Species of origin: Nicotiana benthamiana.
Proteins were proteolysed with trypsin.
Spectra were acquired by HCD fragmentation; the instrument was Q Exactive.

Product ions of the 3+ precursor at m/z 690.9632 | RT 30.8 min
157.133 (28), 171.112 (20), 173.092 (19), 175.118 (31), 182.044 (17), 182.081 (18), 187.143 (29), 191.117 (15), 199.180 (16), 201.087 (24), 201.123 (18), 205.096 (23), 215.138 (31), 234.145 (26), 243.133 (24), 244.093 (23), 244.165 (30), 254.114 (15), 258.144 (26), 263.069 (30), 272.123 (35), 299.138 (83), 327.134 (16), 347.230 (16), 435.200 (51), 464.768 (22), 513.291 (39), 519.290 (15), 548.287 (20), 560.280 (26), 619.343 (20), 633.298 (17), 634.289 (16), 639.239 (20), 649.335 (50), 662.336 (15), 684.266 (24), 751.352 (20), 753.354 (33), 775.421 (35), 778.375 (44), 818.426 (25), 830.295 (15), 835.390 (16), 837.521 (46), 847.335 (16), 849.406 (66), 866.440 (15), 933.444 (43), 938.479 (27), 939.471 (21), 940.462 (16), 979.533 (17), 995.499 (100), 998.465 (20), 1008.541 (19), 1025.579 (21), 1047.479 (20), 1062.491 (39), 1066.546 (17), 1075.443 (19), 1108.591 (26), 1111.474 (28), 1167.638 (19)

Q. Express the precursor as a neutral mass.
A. M = (m/z − 1.00728) × 3 = 2069.868 Da.

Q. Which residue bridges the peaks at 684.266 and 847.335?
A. With a residue mass of 163.063, tyrosine (Y) matches the gap of 163.069.

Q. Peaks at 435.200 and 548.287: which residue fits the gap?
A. Delta = 113.087; match: leucine or isoleucine (L/I) (residue mass 113.084).

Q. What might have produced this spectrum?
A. YYGGNEYIDM(+15.99)AETLC(+57.02)QK
Certainty: high, 99%
Other contenders: none

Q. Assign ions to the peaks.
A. y3 435.20 | y4 548.29 | y5 649.34 | y6 778.38 | y7 849.41 | y9 1111.47 | b2 327.13 | b6 684.27 | b7 847.34 | b9 1075.44 | y2-NH3 258.14 | y9-CH4SO 1047.48 | b7-NH3 830.30 | a2 299.14

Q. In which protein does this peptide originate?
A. Serine hydroxymethyltransferase (LOC104246713, A0A1U7YG19, Nicotiana sylvestris), residues 112 to 128 (not unique: other genes encoding it, 5).

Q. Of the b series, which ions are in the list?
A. b2, b6, b7 and b9.

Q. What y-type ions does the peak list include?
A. y3, y4, y5, y6, y7 and y9.

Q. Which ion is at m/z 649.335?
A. At m/z 649.335 the ion is y5, which denotes the last 5 residues (TLCQK), charge 1+.